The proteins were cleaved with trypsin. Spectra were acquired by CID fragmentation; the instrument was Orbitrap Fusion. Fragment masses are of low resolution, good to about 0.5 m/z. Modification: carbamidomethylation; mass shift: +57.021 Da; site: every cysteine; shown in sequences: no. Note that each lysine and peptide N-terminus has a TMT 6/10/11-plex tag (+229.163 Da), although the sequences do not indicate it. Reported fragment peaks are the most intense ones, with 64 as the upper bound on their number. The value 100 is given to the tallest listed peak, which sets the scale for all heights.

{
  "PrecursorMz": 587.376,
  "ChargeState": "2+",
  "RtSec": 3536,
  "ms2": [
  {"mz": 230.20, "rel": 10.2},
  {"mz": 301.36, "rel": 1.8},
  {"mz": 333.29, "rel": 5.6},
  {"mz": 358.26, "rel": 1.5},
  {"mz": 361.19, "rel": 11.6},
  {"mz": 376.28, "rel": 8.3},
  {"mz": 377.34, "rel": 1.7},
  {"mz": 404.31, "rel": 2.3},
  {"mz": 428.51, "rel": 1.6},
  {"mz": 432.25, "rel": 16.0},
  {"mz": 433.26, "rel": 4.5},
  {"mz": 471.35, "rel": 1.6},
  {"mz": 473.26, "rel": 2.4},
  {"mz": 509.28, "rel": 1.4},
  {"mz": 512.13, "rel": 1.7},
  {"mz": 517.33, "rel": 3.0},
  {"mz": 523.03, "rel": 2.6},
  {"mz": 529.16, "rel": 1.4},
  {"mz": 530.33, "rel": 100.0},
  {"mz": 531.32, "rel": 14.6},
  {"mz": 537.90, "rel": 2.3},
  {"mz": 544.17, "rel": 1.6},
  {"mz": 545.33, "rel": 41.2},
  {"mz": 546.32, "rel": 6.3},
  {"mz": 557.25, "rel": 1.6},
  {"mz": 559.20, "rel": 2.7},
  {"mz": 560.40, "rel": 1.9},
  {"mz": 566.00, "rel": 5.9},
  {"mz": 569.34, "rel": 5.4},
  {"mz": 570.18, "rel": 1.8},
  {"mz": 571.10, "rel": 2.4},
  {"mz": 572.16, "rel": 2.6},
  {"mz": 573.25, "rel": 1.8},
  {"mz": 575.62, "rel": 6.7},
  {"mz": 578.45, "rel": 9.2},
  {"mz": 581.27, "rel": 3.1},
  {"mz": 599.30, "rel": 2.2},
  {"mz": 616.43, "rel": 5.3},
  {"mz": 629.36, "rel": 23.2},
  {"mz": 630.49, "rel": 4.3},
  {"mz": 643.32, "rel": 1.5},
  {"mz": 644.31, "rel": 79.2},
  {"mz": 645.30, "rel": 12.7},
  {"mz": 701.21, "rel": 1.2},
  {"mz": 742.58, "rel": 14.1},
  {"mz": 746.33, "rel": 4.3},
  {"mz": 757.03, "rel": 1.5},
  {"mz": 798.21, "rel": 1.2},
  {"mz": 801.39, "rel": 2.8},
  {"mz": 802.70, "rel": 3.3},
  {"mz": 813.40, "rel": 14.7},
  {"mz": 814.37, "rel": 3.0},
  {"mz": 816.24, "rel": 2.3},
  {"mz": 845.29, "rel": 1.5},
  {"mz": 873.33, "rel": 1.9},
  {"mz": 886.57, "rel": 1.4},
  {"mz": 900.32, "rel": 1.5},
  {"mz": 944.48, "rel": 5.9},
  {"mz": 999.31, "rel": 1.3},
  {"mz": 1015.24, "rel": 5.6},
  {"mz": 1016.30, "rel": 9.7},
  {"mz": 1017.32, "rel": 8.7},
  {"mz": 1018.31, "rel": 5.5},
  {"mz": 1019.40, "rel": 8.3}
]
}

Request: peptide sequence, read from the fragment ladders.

The precursor at m/z 587.376 with charge 2+ has a neutral mass of 1172.737 Da.

y ladder (C-terminus first), start = water + proton (19.018):
y1 376.28: +357.26 = K(+229.16)
y2 433.26: +56.98 = G
y3 530.33: +97.07 = P
y4 629.36: +99.03 = V
y5 742.58: +113.22 = L/I
y6 813.40: +70.82 = A
From the final y ion to the full peptide (MH+): 360.34 = M with the terminal +229.16

b series, read from the N-terminus, beginning at a proton (1.007):
b1 361.19: +360.18 = M with the terminal +229.16
b2 432.25: +71.06 = A
b3 545.33: +113.08 = L/I
b4 644.31: +98.98 = V
Delta (MH+ - H2O - last b): 511.42 = an unassigned stretch

Sequence matched: MALVPGK (theoretical mass 1172.736 Da). Caveat: nothing in these steps tells L from I.

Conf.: 0.99
Assigned peaks: [(530.33, "y3"), (644.31, "b4"), (545.33, "b3"), (629.36, "y4"), (432.25, "b2"), (813.40, "y6"), (531.32, "y3 isotope"), (742.58, "y5"), (645.30, "b4 isotope"), (361.19, "b1"), (578.45, "precursor-H2O^2"), (376.28, "y1"), (546.32, "b3 isotope"), (333.29, "a1"), (616.43, "a4"), (433.26, "y2"), (630.49, "y4 isotope"), (517.33, "a3"), (814.37, "y6 isotope"), (404.31, "a2"), (377.34, "y1 isotope")]